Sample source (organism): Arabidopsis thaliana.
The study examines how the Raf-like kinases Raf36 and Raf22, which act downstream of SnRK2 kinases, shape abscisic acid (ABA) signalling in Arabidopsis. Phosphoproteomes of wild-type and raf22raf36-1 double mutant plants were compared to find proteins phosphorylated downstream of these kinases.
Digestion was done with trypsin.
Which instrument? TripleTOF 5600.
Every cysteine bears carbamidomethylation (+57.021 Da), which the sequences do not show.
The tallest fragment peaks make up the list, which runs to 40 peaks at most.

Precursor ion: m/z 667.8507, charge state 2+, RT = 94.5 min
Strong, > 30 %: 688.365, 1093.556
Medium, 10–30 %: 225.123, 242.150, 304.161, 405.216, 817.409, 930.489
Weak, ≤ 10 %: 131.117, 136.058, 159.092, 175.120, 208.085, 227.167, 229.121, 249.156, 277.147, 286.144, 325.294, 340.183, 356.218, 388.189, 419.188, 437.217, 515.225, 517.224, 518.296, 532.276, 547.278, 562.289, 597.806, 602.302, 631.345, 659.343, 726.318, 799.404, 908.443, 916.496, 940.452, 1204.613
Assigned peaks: 175.120 y1+; 225.123 b2-NH3+; 242.150 b2+; 304.161 y2+; 388.189 b3-NH3+; 405.216 b3+; 419.188 y3+; 518.296 b4+; 532.276 y4+; 547.278 y9++; 602.302 y10-H2O++; 631.345 y5+; 659.343 precursor-NH3++; 688.365 y6+; 799.404 y7-H2O+; 817.409 y7+; 916.496 b8+; 930.489 y8+; 1093.556 y9+
Candidate: LQYLEGVIDER - confident, 99%
PTMs: none; Formula: C59H95N15O20; Monoisotopic mass: 1333.6878 Da; Precursor mass error: -0.7 ppm; Measured neutral mass: 1333.687 Da; Order not shown by the fragments: L1-Q2